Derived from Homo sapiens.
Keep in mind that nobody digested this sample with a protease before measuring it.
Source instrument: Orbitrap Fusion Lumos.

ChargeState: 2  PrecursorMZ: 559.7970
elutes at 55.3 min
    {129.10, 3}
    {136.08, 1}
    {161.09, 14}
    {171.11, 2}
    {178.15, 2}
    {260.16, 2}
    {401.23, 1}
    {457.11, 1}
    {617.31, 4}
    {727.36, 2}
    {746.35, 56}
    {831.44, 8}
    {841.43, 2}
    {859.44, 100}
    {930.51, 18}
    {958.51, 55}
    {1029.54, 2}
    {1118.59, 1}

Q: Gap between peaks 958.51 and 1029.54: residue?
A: A gap of 71.03 fits alanine (A), residue mass 71.04.

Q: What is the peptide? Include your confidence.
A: {"RMISEELVAA": 0.99}

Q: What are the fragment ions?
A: 859.44 b7; 746.35 b6; 958.51 b8; 930.51 a8; 161.09 y2; 831.44 y8; 617.31 b5; 171.11 int(VA); 1029.54 b9; 841.43 b7-H2O; 260.16 y3; 401.23 b3; 1118.59 p